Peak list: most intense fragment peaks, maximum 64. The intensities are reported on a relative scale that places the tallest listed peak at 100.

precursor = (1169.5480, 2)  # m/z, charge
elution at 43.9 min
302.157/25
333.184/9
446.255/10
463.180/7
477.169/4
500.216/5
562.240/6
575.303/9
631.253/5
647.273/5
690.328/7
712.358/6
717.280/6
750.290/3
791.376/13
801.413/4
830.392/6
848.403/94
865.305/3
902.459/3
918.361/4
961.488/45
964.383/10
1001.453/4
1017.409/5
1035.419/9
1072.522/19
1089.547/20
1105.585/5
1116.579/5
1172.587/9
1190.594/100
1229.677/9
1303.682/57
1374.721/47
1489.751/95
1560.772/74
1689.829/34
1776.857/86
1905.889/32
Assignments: 333.18: y3+, 446.26: y4+, 575.30: y5+, 690.33: y6+, 791.38: y7+, 848.40: y8+, 961.49: y9+, 1089.55: y10+, 1190.59: y11+, 1303.68: y12+, 1374.72: y13+, 1489.75: y14+, 1560.77: y15+, 1689.83: y16+, 1776.86: y17+, 1905.89: y18+, 302.16: b3+, 562.24: b5+, 964.38: b9+, 1035.42: b10+, 830.39: y8-H2O+, 1072.52: y10-NH3+, 1172.59: y11-H2O+, 631.25: b6-H2O+, 1017.41: b10-H2O+, 477.17: int MESE
Proposed peptide: VMAMESEADALTQIGTDELEGK, very high, 99%
Modifications: none
Theoretical neutral mass: 2337.0716 Da
Bond coverage: 17 of 21
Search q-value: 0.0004
Precursor neutral mass: 2337.081 Da
Order not shown by the fragments: V1-A3, E20-K22

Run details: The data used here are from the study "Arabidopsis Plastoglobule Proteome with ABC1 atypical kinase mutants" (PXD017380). This sample is of Arabidopsis thaliana origin. Conditions of this sample: strain: Col-0; time: 2.5 weeks growth; medium: soil, 16 hour photoperiod. Digested with trypsin. Mass spectrometer: Q Exactive.